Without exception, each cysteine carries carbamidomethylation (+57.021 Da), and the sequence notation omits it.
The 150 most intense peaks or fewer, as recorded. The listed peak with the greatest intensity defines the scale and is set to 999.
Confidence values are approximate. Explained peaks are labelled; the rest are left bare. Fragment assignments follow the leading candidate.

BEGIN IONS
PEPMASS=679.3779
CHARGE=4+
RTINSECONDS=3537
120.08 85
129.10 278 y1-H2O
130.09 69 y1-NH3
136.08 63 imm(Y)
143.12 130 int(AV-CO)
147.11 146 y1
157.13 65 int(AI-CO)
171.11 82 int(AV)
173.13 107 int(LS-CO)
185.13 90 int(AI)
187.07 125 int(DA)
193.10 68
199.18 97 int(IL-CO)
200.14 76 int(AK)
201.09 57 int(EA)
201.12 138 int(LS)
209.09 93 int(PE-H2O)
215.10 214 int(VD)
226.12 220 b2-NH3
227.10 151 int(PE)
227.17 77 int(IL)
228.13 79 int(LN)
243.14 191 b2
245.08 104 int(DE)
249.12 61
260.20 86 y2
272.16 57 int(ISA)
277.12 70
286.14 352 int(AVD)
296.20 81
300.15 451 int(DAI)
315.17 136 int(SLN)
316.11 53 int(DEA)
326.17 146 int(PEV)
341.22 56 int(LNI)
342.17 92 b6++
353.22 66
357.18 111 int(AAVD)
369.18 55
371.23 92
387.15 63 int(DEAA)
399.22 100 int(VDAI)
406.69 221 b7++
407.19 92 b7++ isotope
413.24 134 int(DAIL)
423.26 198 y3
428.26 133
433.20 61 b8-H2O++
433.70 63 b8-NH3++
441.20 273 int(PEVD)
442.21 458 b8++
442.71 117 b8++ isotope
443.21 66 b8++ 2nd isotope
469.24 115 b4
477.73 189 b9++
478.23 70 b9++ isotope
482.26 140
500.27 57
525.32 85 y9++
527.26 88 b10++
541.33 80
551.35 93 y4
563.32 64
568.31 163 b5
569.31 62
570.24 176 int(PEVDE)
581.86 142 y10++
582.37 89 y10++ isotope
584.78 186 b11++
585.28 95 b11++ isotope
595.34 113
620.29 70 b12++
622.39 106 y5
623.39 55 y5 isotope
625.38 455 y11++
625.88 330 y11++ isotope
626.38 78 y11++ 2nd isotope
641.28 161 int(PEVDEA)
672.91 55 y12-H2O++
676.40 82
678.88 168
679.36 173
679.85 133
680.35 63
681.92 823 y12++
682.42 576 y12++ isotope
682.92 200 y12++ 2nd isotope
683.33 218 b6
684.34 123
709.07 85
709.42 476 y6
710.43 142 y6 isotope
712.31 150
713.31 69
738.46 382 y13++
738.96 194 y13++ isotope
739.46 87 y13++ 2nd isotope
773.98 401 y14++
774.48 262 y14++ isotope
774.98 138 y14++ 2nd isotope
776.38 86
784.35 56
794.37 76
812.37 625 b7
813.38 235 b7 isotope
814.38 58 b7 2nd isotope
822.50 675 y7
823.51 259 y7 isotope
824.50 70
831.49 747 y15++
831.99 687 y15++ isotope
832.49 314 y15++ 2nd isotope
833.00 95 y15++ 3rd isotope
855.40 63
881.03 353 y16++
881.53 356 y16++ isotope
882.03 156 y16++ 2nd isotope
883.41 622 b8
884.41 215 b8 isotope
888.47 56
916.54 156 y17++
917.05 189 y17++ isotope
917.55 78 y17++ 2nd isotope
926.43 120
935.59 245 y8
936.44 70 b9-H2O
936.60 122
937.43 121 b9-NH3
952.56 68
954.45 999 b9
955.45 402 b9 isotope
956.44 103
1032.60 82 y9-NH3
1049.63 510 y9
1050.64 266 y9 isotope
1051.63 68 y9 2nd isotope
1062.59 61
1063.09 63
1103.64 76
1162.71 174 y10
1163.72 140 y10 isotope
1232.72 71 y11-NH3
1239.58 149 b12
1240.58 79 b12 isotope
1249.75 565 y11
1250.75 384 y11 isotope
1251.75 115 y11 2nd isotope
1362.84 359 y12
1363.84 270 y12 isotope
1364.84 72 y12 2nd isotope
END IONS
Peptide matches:
- NKPEVDEAAVDAILSLNIISAKYLK | 0.99
Chemical formula: C122H204N30O39 | Calculated monoisotopic mass: 2713.4902 Da | Explained intensity: 88% | Bond coverage: 22 of 24 | Source protein: Kinesin-like protein KIF1B (KIF1B, O60333) | Position in protein: 1321-1345 | Neutral mass: 2713.482 Da | Order not shown by the fragments: N1-K2, P3-E4

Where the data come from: organism=Homo sapiens. The digest was prepared with trypsin. Fragmentation | HCD.